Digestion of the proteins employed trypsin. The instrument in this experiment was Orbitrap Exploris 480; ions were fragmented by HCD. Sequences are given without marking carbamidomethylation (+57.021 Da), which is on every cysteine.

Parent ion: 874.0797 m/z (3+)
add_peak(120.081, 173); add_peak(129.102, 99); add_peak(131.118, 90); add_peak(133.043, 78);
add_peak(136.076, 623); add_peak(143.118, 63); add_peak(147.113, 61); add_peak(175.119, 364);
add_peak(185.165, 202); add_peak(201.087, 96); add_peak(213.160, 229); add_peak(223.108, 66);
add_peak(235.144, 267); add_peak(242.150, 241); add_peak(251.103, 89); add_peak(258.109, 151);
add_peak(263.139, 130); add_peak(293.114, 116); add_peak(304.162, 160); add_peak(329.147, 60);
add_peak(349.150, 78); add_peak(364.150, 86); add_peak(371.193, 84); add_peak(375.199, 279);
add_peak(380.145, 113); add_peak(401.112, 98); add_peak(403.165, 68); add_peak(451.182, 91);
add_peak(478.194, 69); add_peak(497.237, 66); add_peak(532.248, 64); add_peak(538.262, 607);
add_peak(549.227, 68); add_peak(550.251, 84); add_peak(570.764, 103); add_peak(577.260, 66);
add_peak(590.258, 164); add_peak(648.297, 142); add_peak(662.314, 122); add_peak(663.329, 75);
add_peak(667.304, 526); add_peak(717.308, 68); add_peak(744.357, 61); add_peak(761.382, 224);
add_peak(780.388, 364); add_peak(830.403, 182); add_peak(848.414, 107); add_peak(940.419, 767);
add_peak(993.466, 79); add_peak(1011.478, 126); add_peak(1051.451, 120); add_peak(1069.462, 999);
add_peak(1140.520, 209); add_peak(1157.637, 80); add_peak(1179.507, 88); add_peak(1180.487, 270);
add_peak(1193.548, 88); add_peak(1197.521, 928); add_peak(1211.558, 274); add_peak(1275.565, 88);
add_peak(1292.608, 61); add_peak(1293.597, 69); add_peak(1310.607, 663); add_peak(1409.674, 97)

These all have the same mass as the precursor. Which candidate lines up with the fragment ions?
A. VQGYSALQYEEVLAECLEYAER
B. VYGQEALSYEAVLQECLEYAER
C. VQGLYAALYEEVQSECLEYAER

Answer: B

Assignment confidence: 0.99
Matched peaks: 133.043 (imm C(cam)), 136.076 (imm Y), 175.119 (y1), 185.165 (internal-VL-28), 201.087 (internal-EA), 213.160 (internal-VL), 223.108 (internal-SY-28), 235.144 (a2), 242.150 (internal-LQ), 251.103 (internal-SY), 258.109 (internal-QE), 263.139 (b2), 293.114 (internal-YE), 304.162 (y2), 329.147 (internal-QEA), 349.150 (internal-YGQ), 364.150 (internal-YEA), 371.193 (internal-LQE), 375.199 (y3), 380.145 (internal-SYE), 403.165 (internal-ECL), 451.182 (internal-SYEA), 478.194 (internal-YGQE), 538.262 (y4), 577.260 (b5), 590.258 (y9-18^2), 648.297 (b6), 667.304 (y5), 744.357 (b7-17), 761.382 (b7), 780.388 (y6), 830.403 (b8-18), 848.414 (b8), 940.419 (y7), 993.466 (b9-18), 1011.478 (b9), 1051.451 (y8-18), 1069.462 (y8), 1140.520 (b10), 1179.507 (y9-18), 1180.487 (y9-17), 1193.548 (b11-18), 1197.521 (y9), 1211.558 (b11), 1292.608 (b12-18), 1293.597 (b12-17), 1310.607 (precursor^2), 1409.674 (y11)